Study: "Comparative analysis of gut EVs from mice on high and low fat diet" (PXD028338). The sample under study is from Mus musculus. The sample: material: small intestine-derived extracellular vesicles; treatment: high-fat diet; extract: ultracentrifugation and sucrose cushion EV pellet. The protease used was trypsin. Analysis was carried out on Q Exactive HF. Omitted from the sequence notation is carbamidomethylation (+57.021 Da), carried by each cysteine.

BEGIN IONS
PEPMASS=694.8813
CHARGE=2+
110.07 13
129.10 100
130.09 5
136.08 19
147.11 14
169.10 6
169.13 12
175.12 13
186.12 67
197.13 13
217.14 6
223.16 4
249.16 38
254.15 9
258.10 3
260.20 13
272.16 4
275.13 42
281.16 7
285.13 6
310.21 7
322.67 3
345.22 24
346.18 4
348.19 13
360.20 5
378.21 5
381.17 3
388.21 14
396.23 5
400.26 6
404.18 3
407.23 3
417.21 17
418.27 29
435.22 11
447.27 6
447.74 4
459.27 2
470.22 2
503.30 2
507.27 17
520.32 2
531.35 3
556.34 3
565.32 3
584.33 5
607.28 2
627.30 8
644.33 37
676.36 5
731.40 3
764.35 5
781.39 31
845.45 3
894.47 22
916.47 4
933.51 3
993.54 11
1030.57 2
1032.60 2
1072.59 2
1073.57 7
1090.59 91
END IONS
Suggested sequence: [+42.0106]-AGKPVLHHFNAR, probability 98%
Modifications: acetylation on the N-terminus
Formula: C63H97N21O15
Monoisotopic mass: 1387.7473 Da
Error: +0.5 ppm
Share of listed intensity explained: 38%
Observed mass: 1387.748 Da
Residues the ladder does not order: A1-K3, N10-A11
Peak identities:
110.07,immonium H
175.12,y1
281.16,b3-H2O
310.21,internal-PVL
360.20,y3
378.21,b4-H2O
388.21,internal-LHH
396.23,b4
447.27,internal-PVLH
447.74,y7^2
470.22,internal-HFNA
507.27,y4
584.33,internal-PVLHH
627.30,y5-NH3
644.33,y5
731.40,internal-PVLHHF
764.35,y6-NH3
781.39,y6
894.47,y7
993.54,y8
1073.57,y9-NH3
1090.59,y9